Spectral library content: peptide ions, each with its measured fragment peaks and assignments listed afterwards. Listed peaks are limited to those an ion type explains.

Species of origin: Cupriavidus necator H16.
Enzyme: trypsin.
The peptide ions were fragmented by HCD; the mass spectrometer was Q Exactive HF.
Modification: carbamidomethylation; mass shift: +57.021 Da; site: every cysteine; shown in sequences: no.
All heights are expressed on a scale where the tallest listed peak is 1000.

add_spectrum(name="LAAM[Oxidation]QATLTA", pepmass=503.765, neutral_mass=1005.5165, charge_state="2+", peakList={74.061: (648, "immonium T"), 86.097: (1000, "immonium L/I"), 90.055: (102, "y1"), 157.134: (282, "a2"), 173.092: (113, "y2-H2O"), 185.129: (192, "b2"), 187.144: (66, "int(TL-CO)"), 191.103: (638, "y2"), 215.139: (102, "int(TL)"), 256.166: (35, "b3"), 276.101: (48, "int(M[Oxidation]Q)"), 286.176: (39, "y3-H2O"), 290.117: (30, "int(AAM[Oxidation])"), 347.139: (67, "int(AM[Oxidation]Q)"), 387.224: (33, "y4-H2O"), 403.200: (66, "b4"), 418.175: (64, "int(AAM[Oxidation]Q)"), 531.259: (51, "b5"), 602.297: (42, "b6"), 685.334: (212, "b7-H2O"), 703.345: (85, "b7"), 798.417: (39, "b8-H2O")})
Conf.: 99%

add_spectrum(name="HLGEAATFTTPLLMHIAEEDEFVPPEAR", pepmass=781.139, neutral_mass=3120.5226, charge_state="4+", peakList={223.155: (36, "a2"), 236.629: (19, "y4^2"), 245.077: (20, "int(ED)"), 246.156: (82, "y2"), 251.150: (90, "b2"), 285.156: (280, "y5^2"), 437.214: (27, "b4"), 455.724: (31, "b9-H2O^2"), 472.251: (126, "y4"), 506.249: (62, "b10-H2O^2"), 508.251: (29, "b5"), 551.294: (23, "y5-H2O"), 552.277: (29, "y5-NH3"), 569.304: (1000, "y5"), 579.289: (59, "b6"), 592.326: (18, "int(PLLMH)"), 662.326: (37, "b7-H2O"), 668.373: (122, "y6"), 680.336: (61, "b7"), 705.412: (21, "int(PLLMHI)"), 810.914: (36, "b15^2"), 815.441: (73, "y7"), 827.407: (46, "b8"), 867.457: (33, "b16^2"), 902.973: (35, "b17^2"), 910.441: (38, "b9-H2O"), 928.453: (29, "b9"), 944.489: (17, "y8"), 967.495: (45, "b18^2"), 1011.490: (32, "b10-H2O"), 1029.501: (51, "b10"), 1032.017: (30, "b19^2"), 1047.023: (33, "y18^2"), 1089.531: (111, "b20^2"), 1145.047: (25, "b21-H2O^2"), 1154.052: (273, "b21^2"), 1218.581: (17, "b22-H2O^2"), 1227.586: (94, "b22^2"), 1352.718: (17, "b13"), 1388.634: (23, "y12"), 1483.761: (32, "b14")})
Conf.: 99%